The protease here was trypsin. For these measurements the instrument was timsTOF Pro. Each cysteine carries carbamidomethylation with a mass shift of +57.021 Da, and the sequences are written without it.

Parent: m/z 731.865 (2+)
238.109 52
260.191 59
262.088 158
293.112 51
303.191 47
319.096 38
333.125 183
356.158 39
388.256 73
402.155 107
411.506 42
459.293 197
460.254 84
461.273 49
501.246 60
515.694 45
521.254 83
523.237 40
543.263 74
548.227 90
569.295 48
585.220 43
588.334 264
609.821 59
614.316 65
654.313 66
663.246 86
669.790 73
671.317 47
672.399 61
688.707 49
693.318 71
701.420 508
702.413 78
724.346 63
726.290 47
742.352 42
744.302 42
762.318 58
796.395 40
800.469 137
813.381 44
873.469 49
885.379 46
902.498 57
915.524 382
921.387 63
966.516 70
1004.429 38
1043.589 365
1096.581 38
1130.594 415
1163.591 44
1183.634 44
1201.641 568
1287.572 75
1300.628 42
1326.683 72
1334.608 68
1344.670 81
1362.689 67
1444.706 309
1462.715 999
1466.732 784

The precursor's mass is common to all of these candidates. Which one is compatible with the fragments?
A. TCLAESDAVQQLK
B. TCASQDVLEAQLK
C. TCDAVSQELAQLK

Select B (TCASQDVLEAQLK). A count of matched b and y ions gives 3 for A, 13 for B and 7 for C.

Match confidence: confident
Assigned peaks: 388.256 is y3; 459.293 is y4; 588.334 is y5; 701.420 is y6; 915.524 is y8; 1043.589 is y9; 1130.594 is y10; 1201.641 is y11; 262.088 is b2; 333.125 is b3; 663.246 is b6; 762.318 is b7; 1004.429 is b9; 1183.634 is y11-H2O; 1344.670 is y12-NH3; 744.302 is b7-H2O; 1462.715 is precursor